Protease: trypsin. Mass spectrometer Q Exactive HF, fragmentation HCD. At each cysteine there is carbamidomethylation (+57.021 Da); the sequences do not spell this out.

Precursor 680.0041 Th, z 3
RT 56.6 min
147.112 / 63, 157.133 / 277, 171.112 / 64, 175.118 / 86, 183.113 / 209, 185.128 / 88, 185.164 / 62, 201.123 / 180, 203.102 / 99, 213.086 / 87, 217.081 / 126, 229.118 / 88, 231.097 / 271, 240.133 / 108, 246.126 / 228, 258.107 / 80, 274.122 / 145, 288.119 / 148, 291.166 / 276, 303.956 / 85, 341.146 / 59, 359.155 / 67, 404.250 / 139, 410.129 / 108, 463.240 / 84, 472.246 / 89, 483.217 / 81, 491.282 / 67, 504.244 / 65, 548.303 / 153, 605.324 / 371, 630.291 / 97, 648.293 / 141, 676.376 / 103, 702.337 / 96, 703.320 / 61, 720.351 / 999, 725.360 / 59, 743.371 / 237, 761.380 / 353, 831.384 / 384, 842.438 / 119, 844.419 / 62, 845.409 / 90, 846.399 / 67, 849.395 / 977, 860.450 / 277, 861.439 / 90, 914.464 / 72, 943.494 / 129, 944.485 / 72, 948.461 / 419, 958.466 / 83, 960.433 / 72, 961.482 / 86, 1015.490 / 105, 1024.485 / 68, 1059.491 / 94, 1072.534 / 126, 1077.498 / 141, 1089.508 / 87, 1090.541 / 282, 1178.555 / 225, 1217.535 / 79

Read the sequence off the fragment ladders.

Precursor at m/z 680.0041 and 3+, hence neutral mass 2036.990 Da.

The y ladder begins at 19.018 (water plus a proton) and is read from the C-terminus:
y1 147.112: +128.094 = K
y3 291.166: +144.054 = a mass that would fit G + S
y4 404.250: +113.084 = L/I
y5 491.282: +87.032 = S
y6 548.303: +57.021 = G
y7 605.324: +57.021 = G
y8 720.351: +115.027 = possibly D
y9 849.395: +129.044 = E
y10 948.461: +99.066 = V
y11 1077.498: +129.037 = E
y12 1178.555: +101.057 = T
From the last y ion up to MH+: 859.44 = an open gap

In the b series, reading runs from the N-terminus and begins at a proton (1.007):
b(n) 648.293: +647.286 = an open gap
b(n) 761.380: +113.087 = L/I
b(n) 860.450: +99.070 = V
b(n) 1090.541: +230.091 = a mass that would fit E + T, or M + V

Partial sequence: (647.286 Da)LVTEVE(115.027 Da)GGSL(144.054 Da)K. Any L could be I.

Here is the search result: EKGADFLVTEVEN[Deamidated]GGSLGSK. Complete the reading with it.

The gap of 647.286 is EKGADF, calculated 647.291.
The gap of 115.027 is N[Deamidated], calculated 115.027.
The gap of 144.054 is GS, calculated 144.053.
Total: 2036.990 Da calculated, 2036.990 Da from the precursor.

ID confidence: 0.99
Annotated peaks: 147.112: y(1), 171.112: int. LG, 183.113: int. VT-H2O, 201.123: int. VT, 203.102: int. TE-CO, 213.086: int. TE-H2O, 229.118: int. EV, 231.097: int. TE, 240.133: b(2)-H2O, 291.166: y(3), 404.250: y(4), 472.246: b(9)-H2O++, 483.217: b(5)-H2O, 491.282: y(5), 548.303: y(6), 605.324: y(7), 630.291: b(6)-H2O, 648.293: b(6), 702.337: y(8)-H2O, 703.320: y(8)-NH3, 720.351: y(8), 743.371: b(7)-H2O, 761.380: b(7), 831.384: y(9)-H2O, 842.438: b(8)-H2O, 849.395: y(9), 860.450: b(8), 943.494: b(9)-H2O, 948.461: y(10), 1059.491: y(11)-H2O, 1072.534: b(10)-H2O, 1077.498: y(11), 1090.541: b(10), 1178.555: y(12)